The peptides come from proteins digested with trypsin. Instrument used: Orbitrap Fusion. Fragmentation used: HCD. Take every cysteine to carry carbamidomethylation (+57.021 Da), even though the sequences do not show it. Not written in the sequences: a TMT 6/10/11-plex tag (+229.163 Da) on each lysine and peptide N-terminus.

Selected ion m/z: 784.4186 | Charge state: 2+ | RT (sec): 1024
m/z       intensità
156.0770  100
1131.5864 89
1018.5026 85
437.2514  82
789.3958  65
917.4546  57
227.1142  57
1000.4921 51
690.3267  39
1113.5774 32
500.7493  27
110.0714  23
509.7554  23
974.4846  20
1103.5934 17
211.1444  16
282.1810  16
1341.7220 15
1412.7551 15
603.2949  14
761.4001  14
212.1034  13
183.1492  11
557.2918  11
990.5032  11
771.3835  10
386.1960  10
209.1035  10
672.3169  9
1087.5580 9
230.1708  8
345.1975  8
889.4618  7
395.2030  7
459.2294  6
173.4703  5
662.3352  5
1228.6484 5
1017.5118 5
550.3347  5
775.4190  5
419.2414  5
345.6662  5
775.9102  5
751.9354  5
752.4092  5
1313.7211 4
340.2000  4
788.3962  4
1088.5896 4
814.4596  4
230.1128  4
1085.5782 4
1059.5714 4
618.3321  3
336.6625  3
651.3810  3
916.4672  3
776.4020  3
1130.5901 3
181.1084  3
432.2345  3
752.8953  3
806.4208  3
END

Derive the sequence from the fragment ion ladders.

The precursor ion at m/z 784.4186 carries charge 2+, so its neutral mass is 1566.823 Da.

Starting from water plus a proton (19.018), the y series reads from the C-terminus:
y1 156.0770: +137.0592 = H
y2 227.1142: +71.0372 = A
y3 340.2000: +113.0858 = L/I
y4 437.2514: +97.0514 = P
y5 550.3347: +113.0833 = L/I
y6 651.3810: +101.0463 = T
From the end of the y ladder to the whole peptide (MH+): 916.45 = an unresolved gap

With a proton (1.007) as the starting point, the b ladder from the N-terminus reads:
b1 345.1975: +344.1902 = D with the terminal +229.16
b2 432.2345: +87.0370 = S
b4 603.2949: +171.0604 = possibly G + N (order not shown)
b5 690.3267: +87.0318 = S
b6 789.3958: +99.0691 = V
b7 917.4546: +128.0588 = Q
b8 1018.5026: +101.0480 = T
b9 1131.5864: +113.0838 = L/I
b10 1228.6484: +97.0620 = P
b11 1341.7220: +113.0736 = L/I
b12 1412.7551: +71.0331 = A
Last b ion to MH+ minus water: 137.06 = H

Reading, N- to C-terminus: DS<gap 171.0604>SVQTLPLAH (unresolved stretches are given as masses). Each L may be isoleucine.

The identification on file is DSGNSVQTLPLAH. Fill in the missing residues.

The gap of 171.0604 is GN, calculated 171.064.
Whole peptide: calculated 1566.820 Da, measured 1566.823.

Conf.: 99%
Annotated peaks:
110.0714 H immonium
156.0770 y1
183.1492 int. LP-CO
209.1035 y2-H2O
211.1444 int. LP
212.1034 int. QT-H2O
227.1142 y2
230.1128 int. QT
230.1708 tag ion
282.1810 int. PLA
340.2000 y3
345.1975 b1
419.2414 y4-H2O
432.2345 b2
437.2514 y4
550.3347 y5
603.2949 b4
651.3810 y6
662.3352 a5
672.3169 b5-H2O
690.3267 b5
761.4001 a6
771.3835 b6-H2O
775.4190 precursor-H2O^2+
775.9102 precursor-NH3^2+
789.3958 b6
889.4618 a7
917.4546 b7
990.5032 a8
1000.4921 b8-H2O
1018.5026 b8
1103.5934 a9
1113.5774 b9-H2O
1131.5864 b9
1228.6484 b10
1313.7211 a11
1341.7220 b11
1412.7551 b12